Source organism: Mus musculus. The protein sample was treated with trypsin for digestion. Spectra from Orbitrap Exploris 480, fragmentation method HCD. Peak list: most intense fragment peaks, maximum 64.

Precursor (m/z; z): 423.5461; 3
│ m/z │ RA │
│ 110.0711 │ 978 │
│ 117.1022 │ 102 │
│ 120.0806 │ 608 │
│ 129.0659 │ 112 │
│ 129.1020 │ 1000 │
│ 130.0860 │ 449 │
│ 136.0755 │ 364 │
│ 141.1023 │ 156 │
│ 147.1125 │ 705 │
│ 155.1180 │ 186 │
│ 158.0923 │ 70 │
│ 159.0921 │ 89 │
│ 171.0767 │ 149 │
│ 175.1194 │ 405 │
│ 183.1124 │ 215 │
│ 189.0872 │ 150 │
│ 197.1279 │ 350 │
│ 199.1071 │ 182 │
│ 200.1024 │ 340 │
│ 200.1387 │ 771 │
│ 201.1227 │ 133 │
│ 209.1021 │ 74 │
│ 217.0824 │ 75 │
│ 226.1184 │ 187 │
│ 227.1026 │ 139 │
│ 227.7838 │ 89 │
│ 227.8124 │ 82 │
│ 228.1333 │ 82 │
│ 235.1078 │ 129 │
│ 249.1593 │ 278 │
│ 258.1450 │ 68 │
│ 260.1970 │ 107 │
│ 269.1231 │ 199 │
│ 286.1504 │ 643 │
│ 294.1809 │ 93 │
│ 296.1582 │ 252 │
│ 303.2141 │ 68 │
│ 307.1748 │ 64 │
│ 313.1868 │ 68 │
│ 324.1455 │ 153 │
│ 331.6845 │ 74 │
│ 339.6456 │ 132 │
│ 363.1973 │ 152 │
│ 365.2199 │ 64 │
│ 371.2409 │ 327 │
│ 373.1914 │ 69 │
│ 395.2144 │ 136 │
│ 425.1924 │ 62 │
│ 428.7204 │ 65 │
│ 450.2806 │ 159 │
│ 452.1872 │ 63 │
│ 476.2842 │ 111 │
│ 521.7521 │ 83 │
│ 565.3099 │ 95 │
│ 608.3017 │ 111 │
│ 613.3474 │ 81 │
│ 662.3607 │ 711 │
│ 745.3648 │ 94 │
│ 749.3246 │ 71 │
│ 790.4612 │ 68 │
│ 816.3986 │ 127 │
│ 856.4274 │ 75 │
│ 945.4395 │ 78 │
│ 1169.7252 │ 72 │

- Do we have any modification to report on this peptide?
  The answer is no.

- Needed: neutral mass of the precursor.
  Taking the proton mass 1.00728 off the m/z and then multiplying by 3 gives 1267.616 Da.

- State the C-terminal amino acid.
  Arginine (R)

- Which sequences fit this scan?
  TDFDKPDFKR
Probability correct: 99%

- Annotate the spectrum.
  662.3607: y5, 120.0806: immonium F, 175.1194: y1, 450.2806: y3, 189.0872: a2, 565.3099: y4, 217.0824: b2, 331.6845: y5++, 158.0923: y1-NH3, 303.2141: y2, 790.4612: y6

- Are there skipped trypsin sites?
  The sequence shows 1: after K9.

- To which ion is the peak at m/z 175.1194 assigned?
  m/z 175.1194 is assigned as y1, that is, the last residue (R), charge 1+.

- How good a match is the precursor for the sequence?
  Referenced to the computed m/z of 423.5472, the error is -2.5 ppm.